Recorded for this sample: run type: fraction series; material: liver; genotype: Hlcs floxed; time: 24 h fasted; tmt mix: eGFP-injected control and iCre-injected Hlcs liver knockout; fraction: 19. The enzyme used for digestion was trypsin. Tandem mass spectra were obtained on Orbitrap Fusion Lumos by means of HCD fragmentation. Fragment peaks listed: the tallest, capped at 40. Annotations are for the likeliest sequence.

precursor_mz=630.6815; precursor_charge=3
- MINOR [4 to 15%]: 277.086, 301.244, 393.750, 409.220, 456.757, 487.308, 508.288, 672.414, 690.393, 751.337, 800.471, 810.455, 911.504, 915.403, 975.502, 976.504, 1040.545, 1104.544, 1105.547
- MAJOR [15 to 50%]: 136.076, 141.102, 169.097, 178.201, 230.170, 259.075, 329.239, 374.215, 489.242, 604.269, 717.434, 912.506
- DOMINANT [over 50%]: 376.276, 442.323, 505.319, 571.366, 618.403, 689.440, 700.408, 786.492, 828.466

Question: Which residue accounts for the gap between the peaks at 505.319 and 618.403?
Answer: A residue mass of 113.084, that of leucine or isoleucine (L/I), matches the observed gap of 113.084.

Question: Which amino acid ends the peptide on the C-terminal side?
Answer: K, lysine.

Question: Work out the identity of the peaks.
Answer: 376.276 = y1 | 505.319 = y2 | 618.403 = y3 | 689.440 = y4 | 786.492 = y5 | 393.750 = y5++ | 329.239 = b1 | 442.323 = b2 | 571.366 = b3 | 700.408 = b4 | 828.466 = b5 | 975.502 = b6 | 1104.544 = b7 | 487.308 = y2-H2O | 672.414 = y4-NH3 | 810.455 = b5-H2O | 911.504 = b6-CH4SO | 1040.545 = b7-CH4SO | 301.244 = a1 | 800.471 = a5 | 141.102 = int. PA-CO | 169.097 = int. PA | 259.075 = int. M(ox)E-H2O | 277.086 = int. M(ox)E | 230.170 = cleaved tag | 976.504 = b6 isotope

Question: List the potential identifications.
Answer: (tmt)-VIEEQM(ox)EPALEK(tmt) (confident)

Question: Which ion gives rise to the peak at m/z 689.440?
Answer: Ion y4 is the peak at m/z 689.440: the last 4 residues (ALEK), charge 1+.